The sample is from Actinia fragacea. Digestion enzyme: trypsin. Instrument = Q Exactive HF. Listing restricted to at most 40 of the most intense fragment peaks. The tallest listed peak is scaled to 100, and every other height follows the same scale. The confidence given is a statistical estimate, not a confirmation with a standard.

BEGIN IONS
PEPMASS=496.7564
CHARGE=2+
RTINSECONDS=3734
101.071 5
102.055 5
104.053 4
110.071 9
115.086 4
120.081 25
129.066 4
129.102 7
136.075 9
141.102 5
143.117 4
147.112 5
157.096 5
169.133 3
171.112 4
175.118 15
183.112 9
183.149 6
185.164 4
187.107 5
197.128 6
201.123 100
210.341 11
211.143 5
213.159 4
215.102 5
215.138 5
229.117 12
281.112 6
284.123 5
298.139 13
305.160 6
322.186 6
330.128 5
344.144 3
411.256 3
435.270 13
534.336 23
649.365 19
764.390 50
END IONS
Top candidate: DLDDVLFR [secure]
PTMs: none; Formula: C44H69N11O15; Share of listed intensity explained: 68%; Bonds covered: 6 of 7; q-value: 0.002; Neutral mass: 991.498 Da; Order not fixed by the main ion series: D1-L2
Peak identities:
175.118  y1
322.186  y2
435.270  y3
534.336  y4
649.365  y5
764.390  y6
229.117  b2
344.144  b3
305.160  y2-NH3
201.123  a2
185.164  internal-VL-CO
187.107  internal-DV-CO
213.159  internal-VL
215.102  internal-DV
330.128  internal-DDV
120.081  imm(F)